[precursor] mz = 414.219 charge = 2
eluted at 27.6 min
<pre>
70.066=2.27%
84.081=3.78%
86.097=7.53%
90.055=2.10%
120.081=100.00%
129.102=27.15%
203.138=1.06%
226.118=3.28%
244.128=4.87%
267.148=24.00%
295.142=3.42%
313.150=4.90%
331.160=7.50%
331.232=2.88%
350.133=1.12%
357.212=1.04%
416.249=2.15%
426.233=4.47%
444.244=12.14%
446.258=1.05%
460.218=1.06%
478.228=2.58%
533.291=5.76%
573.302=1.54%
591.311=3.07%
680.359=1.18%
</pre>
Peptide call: FFSDKIA
Match confidence: 0.99
Intensity explained: 81% | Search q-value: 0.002 | Precursor neutral mass: 826.423 Da
Assignments:
84.081 → Imm-K-NH3
86.097 → Imm-L/I
90.055 → y_1
120.081 → Imm-F
203.138 → y_2
244.128 → DK internal
267.148 → y_5++
295.142 → b_2
313.150 → b_5++
331.160 → SDK internal
331.232 → y_3
350.133 → FSD internal
357.212 → DKI internal
444.244 → SDKI internal
446.258 → y_4
478.228 → FSDK internal
533.291 → y_5
680.359 → y_6

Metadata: Organisms in this study: Bos taurus and Ovis aries. Conditions of this sample: material: cheese; extract: water extract, Folch upper phase, C18 SPE peptides. Proteins were cut into peptides with trypsin. Recorded on Q Exactive.